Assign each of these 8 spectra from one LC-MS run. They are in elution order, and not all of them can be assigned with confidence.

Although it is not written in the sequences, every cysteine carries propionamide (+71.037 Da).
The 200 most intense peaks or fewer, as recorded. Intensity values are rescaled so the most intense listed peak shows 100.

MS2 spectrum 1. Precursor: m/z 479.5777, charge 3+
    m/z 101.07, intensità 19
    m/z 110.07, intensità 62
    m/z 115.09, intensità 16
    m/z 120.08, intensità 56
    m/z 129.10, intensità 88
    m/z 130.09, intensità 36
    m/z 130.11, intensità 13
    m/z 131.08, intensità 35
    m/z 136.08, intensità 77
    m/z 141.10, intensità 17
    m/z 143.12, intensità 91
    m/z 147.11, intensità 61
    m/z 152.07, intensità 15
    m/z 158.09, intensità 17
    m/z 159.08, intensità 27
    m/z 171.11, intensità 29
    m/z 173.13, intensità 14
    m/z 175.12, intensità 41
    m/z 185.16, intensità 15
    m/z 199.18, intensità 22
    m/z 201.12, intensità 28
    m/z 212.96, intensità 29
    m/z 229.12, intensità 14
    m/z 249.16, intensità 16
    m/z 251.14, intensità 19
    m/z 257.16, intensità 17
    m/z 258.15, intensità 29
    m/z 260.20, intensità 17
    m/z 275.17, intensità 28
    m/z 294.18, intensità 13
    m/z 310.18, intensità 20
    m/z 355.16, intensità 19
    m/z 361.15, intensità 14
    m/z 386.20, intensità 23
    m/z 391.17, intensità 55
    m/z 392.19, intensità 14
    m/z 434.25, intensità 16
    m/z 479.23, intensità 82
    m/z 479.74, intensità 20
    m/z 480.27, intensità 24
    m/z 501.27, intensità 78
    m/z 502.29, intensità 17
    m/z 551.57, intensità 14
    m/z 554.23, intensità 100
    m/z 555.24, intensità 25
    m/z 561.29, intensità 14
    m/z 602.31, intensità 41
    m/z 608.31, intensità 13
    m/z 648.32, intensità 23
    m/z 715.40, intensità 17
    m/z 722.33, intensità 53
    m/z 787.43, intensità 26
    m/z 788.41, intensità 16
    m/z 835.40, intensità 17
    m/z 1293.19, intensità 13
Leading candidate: (+27.99)-PHQYPALTPEQK (strong)
Share of listed intensity explained: 51%
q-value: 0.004
Neutral mass: 1435.711 Da
What each peak is: 554.23 is b4+ | 129.10 is y1-H2O+ | 501.27 is y4+ | 136.08 is imm Y | 110.07 is imm H | 147.11 is y1+ | 391.17 is b3+ | 722.33 is b6+ | 602.31 is y5+ | 130.09 is y1-NH3+ | 258.15 is y2-NH3+ | 275.17 is y2+ | 555.24 is b4+ M+1 | 386.20 is y3-H2O+ | 101.07 is imm Q | 355.16 is int(PEQ) | 251.14 is y4++ | 715.40 is y6+ | 835.40 is b7+ | 257.16 is y2-H2O+ | 130.11 is y1-H2O+ M+1

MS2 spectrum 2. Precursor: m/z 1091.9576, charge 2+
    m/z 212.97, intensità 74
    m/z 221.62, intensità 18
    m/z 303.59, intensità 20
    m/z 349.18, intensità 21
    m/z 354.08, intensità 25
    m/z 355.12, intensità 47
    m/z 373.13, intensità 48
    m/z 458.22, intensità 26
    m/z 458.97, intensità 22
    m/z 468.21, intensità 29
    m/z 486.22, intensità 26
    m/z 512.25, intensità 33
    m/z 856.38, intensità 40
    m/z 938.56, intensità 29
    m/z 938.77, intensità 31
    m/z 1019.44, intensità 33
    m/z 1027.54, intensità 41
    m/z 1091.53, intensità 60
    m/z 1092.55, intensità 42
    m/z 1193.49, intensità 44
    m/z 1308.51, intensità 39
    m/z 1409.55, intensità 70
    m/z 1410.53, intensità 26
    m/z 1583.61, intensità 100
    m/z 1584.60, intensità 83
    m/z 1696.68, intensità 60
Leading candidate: EDQLLCTDCYSQEYSSR as its M+1 isotope (very strong)
Share of listed intensity explained: 57%
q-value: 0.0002
Neutral mass: 2181.901 Da (M+1 peak)
What each peak is: 1583.61 is y12+ | 1409.55 is y11+ | 1696.68 is y13+ | 373.13 is b3+ | 355.12 is b3-H2O+ | 1193.49 is y9+ | 856.38 is y7+ | 1308.51 is y10+ | 512.25 is y4+ | 1019.44 is y8+ | 468.21 is b4-H2O+ | 458.22 is a4+ | 486.22 is b4+ | 349.18 is y3+

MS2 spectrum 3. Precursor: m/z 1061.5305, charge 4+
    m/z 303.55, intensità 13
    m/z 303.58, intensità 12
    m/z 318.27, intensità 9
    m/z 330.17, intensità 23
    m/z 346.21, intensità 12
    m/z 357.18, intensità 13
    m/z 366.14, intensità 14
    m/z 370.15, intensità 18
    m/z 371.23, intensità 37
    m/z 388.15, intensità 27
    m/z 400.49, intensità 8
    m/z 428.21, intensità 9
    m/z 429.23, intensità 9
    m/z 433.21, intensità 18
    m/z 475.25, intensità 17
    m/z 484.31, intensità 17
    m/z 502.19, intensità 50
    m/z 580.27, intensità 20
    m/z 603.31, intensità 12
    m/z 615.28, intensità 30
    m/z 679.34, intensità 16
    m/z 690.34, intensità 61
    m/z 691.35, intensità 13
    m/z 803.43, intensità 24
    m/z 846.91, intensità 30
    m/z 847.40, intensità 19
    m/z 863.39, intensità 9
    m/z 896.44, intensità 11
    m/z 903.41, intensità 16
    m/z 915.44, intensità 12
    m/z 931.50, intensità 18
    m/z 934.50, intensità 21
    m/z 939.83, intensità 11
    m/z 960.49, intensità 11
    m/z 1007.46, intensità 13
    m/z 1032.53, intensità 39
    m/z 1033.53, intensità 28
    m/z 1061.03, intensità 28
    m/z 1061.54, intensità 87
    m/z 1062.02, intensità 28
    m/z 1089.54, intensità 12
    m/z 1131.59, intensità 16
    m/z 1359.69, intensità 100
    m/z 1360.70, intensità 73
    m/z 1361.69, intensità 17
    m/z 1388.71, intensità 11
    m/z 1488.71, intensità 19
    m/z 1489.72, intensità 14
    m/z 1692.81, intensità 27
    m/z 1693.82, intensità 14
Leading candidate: SAVLISTKPGCFIAGADLNM(+15.99)LNSCTTSQEVTQISQEAQK as its M+1 isotope (weak); else SAVLISTKP(+15.99)GCFIAGADLNMLNSCTTSQEVTQISQEAQK as its M+1 isotope (very weak)
Neutral mass: 4242.093 Da (M+1 peak)
What each peak is for the leading candidate: 690.34 is y6+ | 1032.53 is y9+ | 371.23 is b4+ | 1033.53 is y9+ M+1 | 803.43 is y7+ | 330.17 is int(EVT) | 931.50 is y8+ | 484.31 is b5+ | 475.25 is y4+ | 1131.59 is y10+ | 357.18 is int(QEV) | 346.21 is y3+ | 603.31 is y5+ | 1388.71 is y12+

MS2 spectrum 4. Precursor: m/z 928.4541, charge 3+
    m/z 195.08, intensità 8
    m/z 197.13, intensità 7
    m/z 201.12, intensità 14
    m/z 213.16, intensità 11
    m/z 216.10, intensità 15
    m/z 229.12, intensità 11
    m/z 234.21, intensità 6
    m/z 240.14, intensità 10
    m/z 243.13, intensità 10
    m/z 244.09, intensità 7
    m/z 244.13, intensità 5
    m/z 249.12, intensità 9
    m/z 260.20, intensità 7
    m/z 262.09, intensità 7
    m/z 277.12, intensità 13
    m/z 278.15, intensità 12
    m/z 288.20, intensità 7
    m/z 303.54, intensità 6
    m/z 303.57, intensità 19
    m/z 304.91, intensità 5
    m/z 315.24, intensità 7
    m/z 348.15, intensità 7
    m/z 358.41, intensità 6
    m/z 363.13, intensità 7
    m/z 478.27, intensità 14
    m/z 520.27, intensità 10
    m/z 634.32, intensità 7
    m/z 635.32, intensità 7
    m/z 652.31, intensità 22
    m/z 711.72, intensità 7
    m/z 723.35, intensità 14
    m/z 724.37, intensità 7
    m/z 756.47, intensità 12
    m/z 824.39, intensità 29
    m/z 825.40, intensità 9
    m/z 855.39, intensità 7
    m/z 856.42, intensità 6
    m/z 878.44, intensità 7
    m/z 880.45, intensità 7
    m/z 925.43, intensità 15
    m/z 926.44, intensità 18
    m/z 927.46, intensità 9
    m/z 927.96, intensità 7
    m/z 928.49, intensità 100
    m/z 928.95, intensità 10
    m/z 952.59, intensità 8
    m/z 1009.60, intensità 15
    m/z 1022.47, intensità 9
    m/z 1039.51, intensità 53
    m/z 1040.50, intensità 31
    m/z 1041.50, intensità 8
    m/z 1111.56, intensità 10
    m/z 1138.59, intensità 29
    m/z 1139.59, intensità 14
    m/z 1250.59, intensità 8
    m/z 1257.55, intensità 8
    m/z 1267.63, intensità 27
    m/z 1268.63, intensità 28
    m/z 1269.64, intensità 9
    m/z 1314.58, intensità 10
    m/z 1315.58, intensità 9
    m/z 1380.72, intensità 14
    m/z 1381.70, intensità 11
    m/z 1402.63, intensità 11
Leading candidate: FEALAAHDALVELSGAM(+15.99)NTTACSLMK as its M+2 isotope (very strong)
Share of listed intensity explained: 61%
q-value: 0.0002
Neutral mass: 2782.340 Da (M+2 peak)
What each peak is: 1039.51 is b10+ | 1040.50 is b10+ M+1 | 824.39 is y7+ | 1138.59 is b11+ | 1268.63 is b12+ M+1 | 1267.63 is b12+ | 652.31 is y5+ | 926.44 is b9+ | 925.43 is y8+ | 216.10 is int(NT) | 478.27 is y4+ | 1380.72 is b13+ | 1139.59 is b11+ M+1 | 723.35 is y6+ | 201.12 is int(LS) | 277.12 is b2+ | 278.15 is y2+ | 229.12 is int(VE) | 213.16 is int(LV) | 243.13 is int(EL) | 1314.58 is y12+ | 520.27 is b10++ | 825.40 is y7+ M+1 | 1022.47 is y9-NH3+ | 1269.64 is b12+ M+2 | 1315.58 is y12+ M+1 | 249.12 is a2+ | 1041.50 is b10+ M+2 | 1250.59 is y12-CH4SO+ | 1257.55 is y11+ | 855.39 is b8+ | 262.09 is int(M(+15.99)N) | 363.13 is int(M(+15.99)NT) | 634.32 is b12++ | 348.15 is b3+

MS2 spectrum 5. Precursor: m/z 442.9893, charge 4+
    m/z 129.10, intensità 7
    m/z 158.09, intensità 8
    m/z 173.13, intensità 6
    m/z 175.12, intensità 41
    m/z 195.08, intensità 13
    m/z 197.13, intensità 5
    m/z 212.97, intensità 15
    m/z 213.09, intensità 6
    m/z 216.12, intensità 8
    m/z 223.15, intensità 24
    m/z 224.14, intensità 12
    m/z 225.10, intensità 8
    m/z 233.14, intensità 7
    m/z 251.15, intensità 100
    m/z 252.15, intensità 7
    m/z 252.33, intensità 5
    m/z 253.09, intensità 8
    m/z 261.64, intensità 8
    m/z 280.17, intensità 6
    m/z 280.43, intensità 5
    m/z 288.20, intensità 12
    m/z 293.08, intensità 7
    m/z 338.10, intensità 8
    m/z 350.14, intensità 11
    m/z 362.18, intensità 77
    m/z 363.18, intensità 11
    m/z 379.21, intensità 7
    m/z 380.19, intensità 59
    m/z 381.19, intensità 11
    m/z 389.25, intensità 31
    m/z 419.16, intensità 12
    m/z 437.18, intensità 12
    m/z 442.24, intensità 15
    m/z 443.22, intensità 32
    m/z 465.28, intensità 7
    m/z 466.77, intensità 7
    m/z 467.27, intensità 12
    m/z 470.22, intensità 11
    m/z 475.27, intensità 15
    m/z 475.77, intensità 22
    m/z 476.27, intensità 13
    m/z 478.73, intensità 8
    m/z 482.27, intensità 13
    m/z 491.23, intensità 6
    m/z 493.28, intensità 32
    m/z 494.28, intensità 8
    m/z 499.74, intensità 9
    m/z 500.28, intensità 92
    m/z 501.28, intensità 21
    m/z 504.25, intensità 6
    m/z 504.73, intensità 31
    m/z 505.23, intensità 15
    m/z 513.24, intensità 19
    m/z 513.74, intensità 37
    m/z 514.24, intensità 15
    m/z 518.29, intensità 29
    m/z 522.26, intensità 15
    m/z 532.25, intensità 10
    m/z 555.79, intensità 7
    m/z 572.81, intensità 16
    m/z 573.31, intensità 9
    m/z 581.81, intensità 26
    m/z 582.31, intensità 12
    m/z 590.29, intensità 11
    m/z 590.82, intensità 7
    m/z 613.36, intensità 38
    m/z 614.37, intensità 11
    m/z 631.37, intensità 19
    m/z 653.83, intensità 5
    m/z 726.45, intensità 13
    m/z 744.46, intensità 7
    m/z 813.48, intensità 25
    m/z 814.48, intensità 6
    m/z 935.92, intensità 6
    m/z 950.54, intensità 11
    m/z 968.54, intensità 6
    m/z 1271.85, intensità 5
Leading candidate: unassigned
Neutral mass: 1767.928 Da

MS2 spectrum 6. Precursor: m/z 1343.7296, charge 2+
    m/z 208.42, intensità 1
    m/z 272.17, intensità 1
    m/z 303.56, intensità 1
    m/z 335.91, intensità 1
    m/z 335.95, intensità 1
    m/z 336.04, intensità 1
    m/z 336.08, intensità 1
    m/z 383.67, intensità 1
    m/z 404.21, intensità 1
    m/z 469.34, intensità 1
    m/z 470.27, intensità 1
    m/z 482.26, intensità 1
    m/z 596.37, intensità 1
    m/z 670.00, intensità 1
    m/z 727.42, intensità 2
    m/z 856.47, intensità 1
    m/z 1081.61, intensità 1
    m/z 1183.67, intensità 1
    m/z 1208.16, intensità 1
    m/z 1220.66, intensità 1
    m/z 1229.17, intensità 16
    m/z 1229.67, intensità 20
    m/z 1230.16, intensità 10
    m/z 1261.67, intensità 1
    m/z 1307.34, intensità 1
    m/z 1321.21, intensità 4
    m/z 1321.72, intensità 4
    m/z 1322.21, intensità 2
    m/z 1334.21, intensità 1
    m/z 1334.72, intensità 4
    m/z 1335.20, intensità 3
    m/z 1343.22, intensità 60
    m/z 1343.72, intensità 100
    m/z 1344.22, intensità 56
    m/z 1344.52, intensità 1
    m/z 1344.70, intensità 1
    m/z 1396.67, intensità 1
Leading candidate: IDGITIGQSLAIIEYLEETRPTPR as its M+1 isotope (strong)
Share of listed intensity explained: 91%
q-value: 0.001
Neutral mass: 2685.445 Da (M+1 peak)
What each peak is: 1343.72 is precursor++ M+1 | 1343.22 is precursor++ | 1344.22 is precursor++ M+2 | 1229.67 is y22++ M+1 | 1229.17 is y22++ | 1230.16 is y22++ M+2 | 1334.72 is precursor-NH3++ | 727.42 is y6+ | 1334.21 is precursor-H2O++ | 856.47 is y7+ | 470.27 is y4+ | 272.17 is y2+ | 482.26 is b5-H2O+ | 1220.66 is y22-NH3++ | 1261.67 is y10+

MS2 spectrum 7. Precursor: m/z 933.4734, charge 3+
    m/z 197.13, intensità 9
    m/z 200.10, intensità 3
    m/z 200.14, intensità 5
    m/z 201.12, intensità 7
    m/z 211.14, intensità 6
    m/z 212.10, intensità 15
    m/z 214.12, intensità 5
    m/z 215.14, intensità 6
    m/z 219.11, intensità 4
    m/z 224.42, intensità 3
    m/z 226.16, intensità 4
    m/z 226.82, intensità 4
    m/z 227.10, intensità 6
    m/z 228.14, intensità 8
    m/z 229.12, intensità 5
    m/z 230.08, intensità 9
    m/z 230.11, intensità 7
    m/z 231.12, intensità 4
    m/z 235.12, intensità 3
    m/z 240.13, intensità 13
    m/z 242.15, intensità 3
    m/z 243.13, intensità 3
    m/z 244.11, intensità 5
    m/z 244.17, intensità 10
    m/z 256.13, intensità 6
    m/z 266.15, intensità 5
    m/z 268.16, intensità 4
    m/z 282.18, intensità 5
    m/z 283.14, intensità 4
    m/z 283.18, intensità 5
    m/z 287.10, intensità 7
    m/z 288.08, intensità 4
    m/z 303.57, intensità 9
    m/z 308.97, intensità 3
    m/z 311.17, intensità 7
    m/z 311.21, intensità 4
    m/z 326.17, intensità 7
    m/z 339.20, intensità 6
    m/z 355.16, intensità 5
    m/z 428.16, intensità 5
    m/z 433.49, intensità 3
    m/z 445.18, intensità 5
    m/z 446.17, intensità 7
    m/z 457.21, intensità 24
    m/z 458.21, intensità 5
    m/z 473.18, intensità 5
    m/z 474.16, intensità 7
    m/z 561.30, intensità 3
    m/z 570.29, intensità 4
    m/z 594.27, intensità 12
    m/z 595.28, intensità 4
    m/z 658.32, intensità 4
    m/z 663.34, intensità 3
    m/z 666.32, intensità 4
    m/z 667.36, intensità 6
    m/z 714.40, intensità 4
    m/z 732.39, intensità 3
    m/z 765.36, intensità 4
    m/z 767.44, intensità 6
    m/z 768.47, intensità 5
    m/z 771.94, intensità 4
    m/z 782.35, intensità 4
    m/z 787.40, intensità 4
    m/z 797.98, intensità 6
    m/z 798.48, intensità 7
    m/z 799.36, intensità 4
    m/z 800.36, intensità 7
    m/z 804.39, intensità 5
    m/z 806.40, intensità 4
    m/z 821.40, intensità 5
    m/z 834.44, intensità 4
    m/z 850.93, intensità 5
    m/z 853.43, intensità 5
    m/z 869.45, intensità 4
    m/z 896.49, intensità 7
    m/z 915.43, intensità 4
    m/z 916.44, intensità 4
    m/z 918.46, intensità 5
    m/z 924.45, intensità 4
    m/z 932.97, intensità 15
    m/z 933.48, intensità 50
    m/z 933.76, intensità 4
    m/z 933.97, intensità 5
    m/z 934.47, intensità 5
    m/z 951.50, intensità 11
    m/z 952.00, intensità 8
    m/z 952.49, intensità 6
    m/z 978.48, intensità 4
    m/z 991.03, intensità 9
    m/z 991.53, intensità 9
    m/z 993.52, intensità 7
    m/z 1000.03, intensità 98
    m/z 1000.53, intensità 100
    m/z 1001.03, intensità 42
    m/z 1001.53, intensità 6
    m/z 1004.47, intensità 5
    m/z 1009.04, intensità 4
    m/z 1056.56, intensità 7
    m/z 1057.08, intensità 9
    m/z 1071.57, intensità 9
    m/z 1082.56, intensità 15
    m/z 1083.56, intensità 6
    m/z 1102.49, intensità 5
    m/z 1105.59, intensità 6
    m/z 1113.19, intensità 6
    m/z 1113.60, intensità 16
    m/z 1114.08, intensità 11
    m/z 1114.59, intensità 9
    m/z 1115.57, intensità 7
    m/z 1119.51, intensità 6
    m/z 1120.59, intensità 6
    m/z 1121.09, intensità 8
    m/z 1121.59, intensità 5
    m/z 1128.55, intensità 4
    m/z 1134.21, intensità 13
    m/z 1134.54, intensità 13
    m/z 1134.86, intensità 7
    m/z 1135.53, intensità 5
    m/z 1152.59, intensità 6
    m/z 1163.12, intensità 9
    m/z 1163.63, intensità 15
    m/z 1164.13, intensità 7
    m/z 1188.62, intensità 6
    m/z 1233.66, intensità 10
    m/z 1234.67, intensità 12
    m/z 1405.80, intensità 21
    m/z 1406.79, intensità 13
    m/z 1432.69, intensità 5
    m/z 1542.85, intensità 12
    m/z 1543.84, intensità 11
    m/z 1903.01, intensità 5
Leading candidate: NDGWVN(+0.98)LPPFDHPLIWEGHVSLVR (moderate); else NDGWVNLPPFDHPLIWEGHVSLVR as its M+1 isotope (very weak); else N(+0.98)DGWVNLPPFDHPLIWEGHVSLVR (very weak)
Neutral mass: 2797.398 Da
What each peak is for the leading candidate: 1000.53 is y17++ M+1 | 1000.03 is y17++ | 1001.03 is y17++ M+2 | 457.21 is int(PPFD) | 1405.80 is y12+ | 1163.63 is y20++ | 1082.56 is y9+ | 1406.79 is y12+ M+1 | 594.27 is int(PPFDH) | 1542.85 is y13+ | 951.50 is y16++ | 1114.08 is y19++ | 1543.84 is y13+ M+1 | 1114.59 is y19++ M+1 | 991.53 is y17-H2O++ M+1 | 230.08 is b2+ | 991.03 is y17-H2O++ | 952.00 is y16++ M+1 | 896.49 is y8+ | 800.36 is b7+ | 1164.13 is y20++ M+1 | 326.17 is int(N(+0.98)LP) | 287.10 is b3+ | 1056.56 is y18++ | 1105.59 is y19-NH3++ | 1083.56 is y9+ M+1 | 1001.53 is y17++ M+3 | 767.44 is y7+ | 458.21 is int(PPFD) M+1 | 445.18 is a4+ | 473.18 is b4+ | 782.35 is b7-H2O+ | 771.94 is y13++

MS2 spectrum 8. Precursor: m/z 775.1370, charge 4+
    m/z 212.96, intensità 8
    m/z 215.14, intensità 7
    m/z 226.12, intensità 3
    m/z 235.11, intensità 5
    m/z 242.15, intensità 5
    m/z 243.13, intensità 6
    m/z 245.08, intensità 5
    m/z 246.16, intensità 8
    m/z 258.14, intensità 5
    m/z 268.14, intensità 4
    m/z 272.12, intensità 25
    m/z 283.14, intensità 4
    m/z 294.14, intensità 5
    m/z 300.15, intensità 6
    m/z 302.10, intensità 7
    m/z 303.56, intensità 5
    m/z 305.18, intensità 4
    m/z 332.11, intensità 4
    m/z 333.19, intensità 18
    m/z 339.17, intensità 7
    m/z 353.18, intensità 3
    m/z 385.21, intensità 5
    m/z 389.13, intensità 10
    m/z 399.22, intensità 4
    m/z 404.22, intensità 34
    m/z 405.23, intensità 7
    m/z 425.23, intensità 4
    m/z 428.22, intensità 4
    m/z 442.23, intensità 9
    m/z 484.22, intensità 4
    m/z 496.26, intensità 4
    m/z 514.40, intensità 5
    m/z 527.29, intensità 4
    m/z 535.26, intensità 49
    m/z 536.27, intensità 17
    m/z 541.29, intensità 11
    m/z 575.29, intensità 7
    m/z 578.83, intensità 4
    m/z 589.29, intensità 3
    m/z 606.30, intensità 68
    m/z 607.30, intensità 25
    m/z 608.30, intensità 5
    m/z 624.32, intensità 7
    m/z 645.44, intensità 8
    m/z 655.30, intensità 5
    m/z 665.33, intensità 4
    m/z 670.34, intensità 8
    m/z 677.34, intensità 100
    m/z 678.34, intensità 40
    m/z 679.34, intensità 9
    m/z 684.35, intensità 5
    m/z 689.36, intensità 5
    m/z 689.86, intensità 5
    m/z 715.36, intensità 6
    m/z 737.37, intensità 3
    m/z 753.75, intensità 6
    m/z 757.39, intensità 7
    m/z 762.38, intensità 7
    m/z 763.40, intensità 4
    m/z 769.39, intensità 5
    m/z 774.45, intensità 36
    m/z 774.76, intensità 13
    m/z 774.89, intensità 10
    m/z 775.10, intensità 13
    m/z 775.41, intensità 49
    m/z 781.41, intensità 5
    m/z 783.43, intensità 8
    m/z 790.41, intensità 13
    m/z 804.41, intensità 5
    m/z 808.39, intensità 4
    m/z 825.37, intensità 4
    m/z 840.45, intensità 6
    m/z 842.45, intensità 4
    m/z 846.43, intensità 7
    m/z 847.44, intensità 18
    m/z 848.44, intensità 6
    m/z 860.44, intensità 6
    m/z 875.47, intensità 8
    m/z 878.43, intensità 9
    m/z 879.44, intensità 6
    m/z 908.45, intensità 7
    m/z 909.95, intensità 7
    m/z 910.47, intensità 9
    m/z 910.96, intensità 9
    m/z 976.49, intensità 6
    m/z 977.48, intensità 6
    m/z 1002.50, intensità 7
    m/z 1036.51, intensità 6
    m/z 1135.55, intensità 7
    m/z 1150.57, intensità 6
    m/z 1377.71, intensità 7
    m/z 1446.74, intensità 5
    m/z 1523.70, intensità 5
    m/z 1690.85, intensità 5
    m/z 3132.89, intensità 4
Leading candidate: AAELGVELGAQAISHLEEVSDEGIAAMASAR as its M+2 isotope (weak); else AAELGVELGAQ(+0.98)AISHLEEVSDEGIAAMASAR as its M+1 isotope (weak)
Neutral mass: 3096.519 Da (M+2 peak)
What each peak is for the leading candidate: 677.34 is y7+ | 606.30 is y6+ | 535.26 is y5+ | 678.34 is y7+ M+1 | 404.22 is y4+ | 272.12 is b3+ | 607.30 is y6+ M+1 | 847.44 is y9+ | 333.19 is y3+ | 536.27 is y5+ M+1 | 541.29 is b6+ | 389.13 is int(SDEG) | 679.34 is y7+ M+2 | 442.23 is b5+ | 246.16 is y2+ | 783.43 is b8+ | 670.34 is b7+ | 909.95 is b18++ | 339.17 is y7++ | 215.14 is int(EL-CO) | 405.23 is y4+ M+1 | 302.10 is int(DEG) | 840.45 is b9+ | 976.49 is y10+ | 243.13 is int(EL) | 300.15 is int(ELG) | 977.48 is y10+ M+1 | 848.44 is y9+ M+1 | 385.21 is b4+ | 242.15 is int(LGA) | 245.08 is int(DE) | 332.11 is int(SDE) | 268.14 is y5++ | 399.22 is int(ELGV)

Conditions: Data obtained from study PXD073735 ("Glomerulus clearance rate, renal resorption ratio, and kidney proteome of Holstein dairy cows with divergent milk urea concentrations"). The origin of the sample is Bos taurus. Sample conditions: strain: German Holstein; material: kidney cortex and medulla; medium: total mixed ration, 15% crude protein. Enzyme used for proteolysis: trypsin. Data were collected on Q Exactive HF.